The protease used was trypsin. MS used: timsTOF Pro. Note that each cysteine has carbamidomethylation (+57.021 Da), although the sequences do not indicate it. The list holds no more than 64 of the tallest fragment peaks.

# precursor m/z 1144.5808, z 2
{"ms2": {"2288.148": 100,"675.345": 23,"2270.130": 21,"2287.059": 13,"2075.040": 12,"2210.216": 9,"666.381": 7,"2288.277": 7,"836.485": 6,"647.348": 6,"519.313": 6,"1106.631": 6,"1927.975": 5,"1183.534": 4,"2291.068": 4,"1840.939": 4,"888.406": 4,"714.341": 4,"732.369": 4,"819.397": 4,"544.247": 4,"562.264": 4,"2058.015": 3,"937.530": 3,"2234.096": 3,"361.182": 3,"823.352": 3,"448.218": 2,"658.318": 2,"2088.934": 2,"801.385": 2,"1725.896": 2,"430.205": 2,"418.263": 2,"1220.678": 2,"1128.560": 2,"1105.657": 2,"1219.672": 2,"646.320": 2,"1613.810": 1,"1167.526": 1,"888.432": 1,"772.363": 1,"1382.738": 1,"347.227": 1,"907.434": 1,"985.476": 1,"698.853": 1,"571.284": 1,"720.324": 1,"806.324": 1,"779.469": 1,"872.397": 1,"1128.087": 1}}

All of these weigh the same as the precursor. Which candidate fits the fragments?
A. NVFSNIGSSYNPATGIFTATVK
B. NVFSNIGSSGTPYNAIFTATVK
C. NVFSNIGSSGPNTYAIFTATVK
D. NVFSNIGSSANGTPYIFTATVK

Answer: A

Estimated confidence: 99%
Fragment annotation: 347.227 [y3] | 361.182 [b3] | 418.263 [y4] | 430.205 [b4-H2O] | 448.218 [b4] | 519.313 [y5] | 544.247 [b5-H2O] | 562.264 [b5] | 647.348 [a6] | 658.318 [b6-NH3] | 666.381 [y6] | 675.345 [b6] | 732.369 [b7] | 779.469 [y7] | 801.385 [b8-H2O] | 819.397 [b8] | 836.485 [y8] | 937.530 [y9] | 1183.534 [b11] | 1219.672 [y12] | 1220.678 [y12 isotope] | 1382.738 [y13] | 1613.810 [y16] | 1840.939 [y18] | 1927.975 [y19] | 2058.015 [y20-NH3] | 2075.040 [y20] | 2288.148 [parent]